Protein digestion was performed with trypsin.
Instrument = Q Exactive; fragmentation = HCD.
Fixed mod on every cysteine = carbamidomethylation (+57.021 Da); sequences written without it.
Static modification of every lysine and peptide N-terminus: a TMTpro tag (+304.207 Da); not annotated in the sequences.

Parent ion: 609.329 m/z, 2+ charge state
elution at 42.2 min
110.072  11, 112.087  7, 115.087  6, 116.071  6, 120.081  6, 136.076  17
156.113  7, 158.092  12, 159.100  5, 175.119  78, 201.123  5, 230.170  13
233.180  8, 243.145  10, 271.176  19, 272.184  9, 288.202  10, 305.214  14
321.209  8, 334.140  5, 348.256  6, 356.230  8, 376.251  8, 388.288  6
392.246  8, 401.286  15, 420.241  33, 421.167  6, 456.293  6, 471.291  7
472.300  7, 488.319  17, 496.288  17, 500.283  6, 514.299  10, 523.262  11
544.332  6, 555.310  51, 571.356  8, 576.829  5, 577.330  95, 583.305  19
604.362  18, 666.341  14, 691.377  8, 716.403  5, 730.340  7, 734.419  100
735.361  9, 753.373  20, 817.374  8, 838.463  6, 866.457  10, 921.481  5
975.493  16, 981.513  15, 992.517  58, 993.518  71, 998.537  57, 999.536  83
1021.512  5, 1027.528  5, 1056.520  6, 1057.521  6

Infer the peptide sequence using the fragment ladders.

Precursor m/z 609.329, charge 2+, neutral mass 1216.643 Da.

y series, read from the C-terminus, starting from water plus a proton (19.018):
y1 175.119: +156.101 = R
y2 288.202: +113.083 = L/I
y3 401.286: +113.084 = L/I
y4 488.319: +87.033 = S
How far from the last y ion to MH+? 729.33 = a gap, left open

Beginning at a proton (1.007), read the b ions from the N-terminus:
b1 420.241: +419.234 = D with the terminal +304.21
b2 583.305: +163.064 = Y
b3 730.340: +147.035 = M(+15.99)
b4 817.374: +87.034 = S
From the final b ion to the full peptide (MH+, water subtracted): 382.27 = a gap, left open

DYM(+15.99)SIIR matches; calculated mass 1216.645 Da. Caveat: nothing in these steps tells L from I.

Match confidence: 99%
Peaks accounted for:
y1	175.119
y2	288.202
y3	401.286
y4	488.319
b1	420.241
b2	583.305
b3	730.340
b4	817.374
y1-NH3	158.092
y2-NH3	271.176
y4-NH3	471.291
y5-CH4SO	571.356
y6-CH4SO	734.419
b3-CH4SO	666.341
b4-CH4SO	753.373
b5-CH4SO	866.457
a1	392.246
a2	555.310
precursor-CH4SO++	577.330
imm R-NH3	112.087
imm Y	136.076
cleaved tag	305.214